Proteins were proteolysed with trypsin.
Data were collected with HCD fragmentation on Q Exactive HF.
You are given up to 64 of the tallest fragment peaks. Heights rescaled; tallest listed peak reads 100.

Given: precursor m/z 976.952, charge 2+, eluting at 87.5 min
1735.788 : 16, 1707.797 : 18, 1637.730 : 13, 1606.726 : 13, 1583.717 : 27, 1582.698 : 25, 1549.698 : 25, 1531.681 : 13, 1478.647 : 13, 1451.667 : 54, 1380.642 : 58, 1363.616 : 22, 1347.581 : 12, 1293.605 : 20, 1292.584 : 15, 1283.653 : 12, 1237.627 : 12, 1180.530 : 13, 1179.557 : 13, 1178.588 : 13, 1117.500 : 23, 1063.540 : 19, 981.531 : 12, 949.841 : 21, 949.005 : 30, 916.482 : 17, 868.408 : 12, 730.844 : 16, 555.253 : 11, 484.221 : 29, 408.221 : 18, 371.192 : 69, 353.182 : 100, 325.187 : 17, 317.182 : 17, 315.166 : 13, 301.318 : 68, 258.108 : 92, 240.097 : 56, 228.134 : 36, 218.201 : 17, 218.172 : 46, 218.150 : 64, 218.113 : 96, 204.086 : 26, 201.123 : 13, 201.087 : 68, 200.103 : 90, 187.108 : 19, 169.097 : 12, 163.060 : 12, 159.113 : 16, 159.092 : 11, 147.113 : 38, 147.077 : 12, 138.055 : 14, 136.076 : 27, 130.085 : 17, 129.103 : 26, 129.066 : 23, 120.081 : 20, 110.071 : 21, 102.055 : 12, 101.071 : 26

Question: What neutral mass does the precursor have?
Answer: A neutral mass of 1951.889 Da follows from (m/z − 1.00728) × 2.

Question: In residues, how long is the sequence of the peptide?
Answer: A total of 18 residues.

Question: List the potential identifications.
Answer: EQLMASDDFGRDLASVQA (prob. 99%)

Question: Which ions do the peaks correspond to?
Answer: 218.113 (y2) | 317.182 (y3) | 916.482 (y9) | 1063.540 (y10) | 1178.588 (y11) | 1293.605 (y12) | 1380.642 (y13) | 1451.667 (y14) | 1582.698 (y15) | 258.108 (b2) | 371.192 (b3) | 1478.647 (b13) | 1549.698 (b14) | 1735.788 (b16) | 868.408 (b16++) | 200.103 (y2-H2O) | 201.087 (y2-NH3) | 1363.616 (y13-NH3) | 240.097 (b2-H2O) | 353.182 (b3-H2O) | 484.221 (b4-H2O) | 555.253 (b5-H2O) | 1347.581 (b12-H2O) | 1531.681 (b14-H2O) | 102.055 (a1) | 1707.797 (a16) | 159.113 (int. SV-CO) | 169.097 (int. SV-H2O) | 187.108 (int. SV) | 228.134 (int. VQ) | 315.166 (int. SVQ) | 101.071 (Imm-Q) | 120.081 (Imm-F)

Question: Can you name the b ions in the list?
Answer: b2, b3, b13, b14 and b16.

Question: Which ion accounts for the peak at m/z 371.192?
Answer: You are looking at b3 at m/z 371.192, which corresponds to the first 3 residues (EQL), charge 1+.

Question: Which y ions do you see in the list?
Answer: y2, y3, y9, y10, y11, y12, y13, y14 and y15.